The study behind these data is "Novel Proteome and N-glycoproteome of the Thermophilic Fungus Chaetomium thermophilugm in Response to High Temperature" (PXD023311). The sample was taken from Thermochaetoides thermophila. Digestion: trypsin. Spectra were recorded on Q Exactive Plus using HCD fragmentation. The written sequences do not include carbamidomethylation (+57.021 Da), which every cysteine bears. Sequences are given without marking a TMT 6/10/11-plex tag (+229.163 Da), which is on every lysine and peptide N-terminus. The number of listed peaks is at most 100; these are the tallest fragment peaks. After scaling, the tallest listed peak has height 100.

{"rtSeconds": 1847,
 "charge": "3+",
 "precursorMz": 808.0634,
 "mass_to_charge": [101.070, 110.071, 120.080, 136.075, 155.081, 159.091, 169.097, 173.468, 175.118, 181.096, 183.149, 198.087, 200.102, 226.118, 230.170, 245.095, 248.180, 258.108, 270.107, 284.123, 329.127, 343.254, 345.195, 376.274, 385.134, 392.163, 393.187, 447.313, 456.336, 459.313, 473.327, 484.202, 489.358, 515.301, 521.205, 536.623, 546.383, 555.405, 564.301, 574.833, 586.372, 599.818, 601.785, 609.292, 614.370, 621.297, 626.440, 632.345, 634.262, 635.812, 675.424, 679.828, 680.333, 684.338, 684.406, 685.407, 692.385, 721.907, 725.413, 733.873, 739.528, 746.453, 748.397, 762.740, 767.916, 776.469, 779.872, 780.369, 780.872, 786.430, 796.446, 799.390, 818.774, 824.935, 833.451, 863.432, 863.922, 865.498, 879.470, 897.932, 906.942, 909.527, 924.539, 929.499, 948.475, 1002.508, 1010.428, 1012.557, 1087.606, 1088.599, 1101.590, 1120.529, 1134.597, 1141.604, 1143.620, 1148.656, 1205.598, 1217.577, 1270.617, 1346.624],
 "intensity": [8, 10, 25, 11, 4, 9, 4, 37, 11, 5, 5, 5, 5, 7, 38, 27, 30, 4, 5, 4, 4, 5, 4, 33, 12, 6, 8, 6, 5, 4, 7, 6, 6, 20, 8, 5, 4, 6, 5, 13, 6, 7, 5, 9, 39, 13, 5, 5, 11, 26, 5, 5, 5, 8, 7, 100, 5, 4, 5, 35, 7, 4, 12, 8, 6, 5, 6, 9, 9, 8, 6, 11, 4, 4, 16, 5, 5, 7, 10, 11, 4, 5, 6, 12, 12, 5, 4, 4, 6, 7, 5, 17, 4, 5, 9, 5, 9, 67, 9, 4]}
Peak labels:
175.118,y1 +R
393.187,y2 +W[Dioxidation]
621.297,y4 +VE
833.451,y6 +VI
948.475,y7 +D
1120.529,y9 +GD
1217.577,y10 +P
609.292,y10++
1346.624,y11 +E
515.301,b3 +GVE
614.370,b4 +V
685.407,b5 +A
929.499,b7 +PM[Oxidation]
1205.598,b9 +FE
865.498,b7-CH4SO
1141.604,b9-CH4SO
586.372,a4
270.107,internal-PGD
284.123,internal-EPG
385.134,internal-PGDD
392.163,internal-PM[Oxidation]F
484.202,internal-PGDDV
521.205,internal-PM[Oxidation]FE
120.080,F immonium
159.091,W immonium
230.170,tag ion
Possible sequences:
* GVEVAPM[Oxidation]FEPGDDVIVEW[Dioxidation]R 90%
Calculated monoisotopic mass: 2421.1725 Da; Matched intensity: 43%; Bonds covered: 12 of 18